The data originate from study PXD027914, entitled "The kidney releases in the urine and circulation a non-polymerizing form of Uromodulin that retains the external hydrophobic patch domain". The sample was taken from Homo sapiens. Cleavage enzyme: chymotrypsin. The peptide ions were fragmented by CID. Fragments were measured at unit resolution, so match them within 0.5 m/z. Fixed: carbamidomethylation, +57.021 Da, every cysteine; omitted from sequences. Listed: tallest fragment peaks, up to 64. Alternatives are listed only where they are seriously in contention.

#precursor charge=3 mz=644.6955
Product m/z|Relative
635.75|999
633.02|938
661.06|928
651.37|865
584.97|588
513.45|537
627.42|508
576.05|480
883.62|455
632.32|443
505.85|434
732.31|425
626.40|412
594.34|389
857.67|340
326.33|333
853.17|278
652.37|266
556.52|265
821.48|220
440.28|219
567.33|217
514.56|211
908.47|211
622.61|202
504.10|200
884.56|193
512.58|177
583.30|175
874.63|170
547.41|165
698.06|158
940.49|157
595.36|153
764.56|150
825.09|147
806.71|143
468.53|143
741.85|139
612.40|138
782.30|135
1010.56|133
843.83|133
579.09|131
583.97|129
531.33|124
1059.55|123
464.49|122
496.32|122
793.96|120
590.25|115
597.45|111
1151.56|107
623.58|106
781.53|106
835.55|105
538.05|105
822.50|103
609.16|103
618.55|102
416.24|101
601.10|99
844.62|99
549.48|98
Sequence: QVLRDPPFASGLPVVVTH, 0.90
Mods: none | Chemical formula: C89H142N24O24 | Mass error: +0.9 ppm | Bond coverage: 6 of 17 | From protein: Pappalysin-2 (PAPPA2, Q9BXP8) | Protein positions: 1054-1071 | Protein's organism: Homo sapiens | Cleavage: one end was not made by the enzyme | Residues the ladder does not order: Q1-V2, L3-D5, P6-A9, P13-H18
Fragment assignments: [(661.06, "y13²⁺"), (651.37, "y6"), (584.97, "b11²⁺"), (632.32, "b12-H2O²⁺"), (594.34, "b5-H2O"), (326.33, "y6²⁺"), (853.17, "y16²⁺"), (652.37, "y6 iso1"), (556.52, "b10²⁺"), (821.48, "y8"), (908.47, "y9"), (547.41, "b10-H2O²⁺"), (595.36, "b5-H2O iso1"), (764.56, "y7"), (612.40, "b5 or y12²⁺"), (822.50, "y8 iso1")]